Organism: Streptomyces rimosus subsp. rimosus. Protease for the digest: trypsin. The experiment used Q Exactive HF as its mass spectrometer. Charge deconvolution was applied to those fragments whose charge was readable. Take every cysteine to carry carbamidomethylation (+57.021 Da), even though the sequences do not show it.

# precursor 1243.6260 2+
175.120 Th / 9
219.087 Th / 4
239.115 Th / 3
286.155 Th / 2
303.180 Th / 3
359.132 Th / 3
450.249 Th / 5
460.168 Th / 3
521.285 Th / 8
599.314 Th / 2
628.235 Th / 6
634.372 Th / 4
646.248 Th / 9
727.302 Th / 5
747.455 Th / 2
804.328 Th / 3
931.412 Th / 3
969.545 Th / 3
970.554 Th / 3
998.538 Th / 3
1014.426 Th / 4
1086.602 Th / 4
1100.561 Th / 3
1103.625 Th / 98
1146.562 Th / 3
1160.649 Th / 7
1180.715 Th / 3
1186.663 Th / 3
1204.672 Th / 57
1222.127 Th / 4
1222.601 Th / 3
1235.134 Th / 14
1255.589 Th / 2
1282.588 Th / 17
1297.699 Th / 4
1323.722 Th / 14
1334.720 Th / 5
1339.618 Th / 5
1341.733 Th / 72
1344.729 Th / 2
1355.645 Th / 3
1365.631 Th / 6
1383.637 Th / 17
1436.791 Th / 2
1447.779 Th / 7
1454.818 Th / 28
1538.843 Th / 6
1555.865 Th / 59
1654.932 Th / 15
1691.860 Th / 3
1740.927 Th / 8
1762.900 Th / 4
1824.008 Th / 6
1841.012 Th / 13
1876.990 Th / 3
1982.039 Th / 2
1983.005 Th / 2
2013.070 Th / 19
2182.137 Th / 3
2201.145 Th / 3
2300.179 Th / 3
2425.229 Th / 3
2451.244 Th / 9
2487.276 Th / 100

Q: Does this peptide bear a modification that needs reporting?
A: No modifications to list.

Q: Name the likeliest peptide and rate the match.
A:
  WTADGDWVTLHTPTGTLLAFQR | firm, 99%

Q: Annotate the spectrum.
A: 175.120: y1, 239.115: internal-HT, 286.155: y2-17, 303.180: y2, 450.249: y3, 521.285: y4, 628.235: b6-18, 634.372: y5, 646.248: b6, 747.455: y6, 1086.602: y10-17, 1103.625: y10, 1186.663: y11-18, 1204.672: y11, 1282.588: b11, 1323.722: y12-18, 1341.733: y12, 1355.645: a12, 1365.631: b12-18, 1383.637: b12, 1454.818: y13, 1538.843: y14-17, 1555.865: y14, 1654.932: y15, 1841.012: y16, 2013.070: y18, 2300.179: y21